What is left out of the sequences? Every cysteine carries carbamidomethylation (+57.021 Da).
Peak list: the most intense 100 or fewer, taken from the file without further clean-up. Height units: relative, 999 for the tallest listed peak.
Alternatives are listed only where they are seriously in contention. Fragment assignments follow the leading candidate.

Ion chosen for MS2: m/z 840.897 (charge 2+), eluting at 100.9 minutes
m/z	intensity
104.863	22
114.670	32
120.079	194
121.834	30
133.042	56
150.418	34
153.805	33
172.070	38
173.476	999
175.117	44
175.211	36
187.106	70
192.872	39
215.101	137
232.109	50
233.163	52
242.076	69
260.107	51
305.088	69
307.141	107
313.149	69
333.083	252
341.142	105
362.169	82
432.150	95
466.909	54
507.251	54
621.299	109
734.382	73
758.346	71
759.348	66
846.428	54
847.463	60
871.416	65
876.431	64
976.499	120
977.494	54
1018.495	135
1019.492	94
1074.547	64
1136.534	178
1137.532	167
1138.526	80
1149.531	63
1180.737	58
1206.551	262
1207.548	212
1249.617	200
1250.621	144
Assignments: 307.14 = y2 +CK | 507.25 = y4 +SL | 621.30 = y5 +N | 734.38 = y6 +I | 847.46 = y7 +L | 976.50 = y8 +E | 1136.53 = y9 +C | 1249.62 = y10 +L | 333.08 = b3 +DGC | 432.15 = b4 +V | 305.09 = a3 | 133.04 = immonium C(cam) | 977.49 = y8 iso1 | 1137.53 = y9 iso1 | 1138.53 = y9 iso2 | 1250.62 = y10 iso1
Suggested sequence: DGCVLCELINSLCK (0.90)
Modifications: only the fixed ones
Calculated mass: 1679.7681 Da
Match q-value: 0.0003
Precursor neutral mass: 1679.779 Da

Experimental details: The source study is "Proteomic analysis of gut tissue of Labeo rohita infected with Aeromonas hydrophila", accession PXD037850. Sampled organism(s): Labeo rohita. SDS lysis, FASP trypsin digestion, C18 tip cleanup; 1 ug peptides on Easy-nLC 1200 with Orbitrap Fusion, 120 min gradient, DDA, label-free quantification. Sample conditions: material: intestine tissue; treatment: vehicle (PBS injection); time: 48 hours post infection. Digestion protease: trypsin. Measured on Orbitrap Fusion (HCD).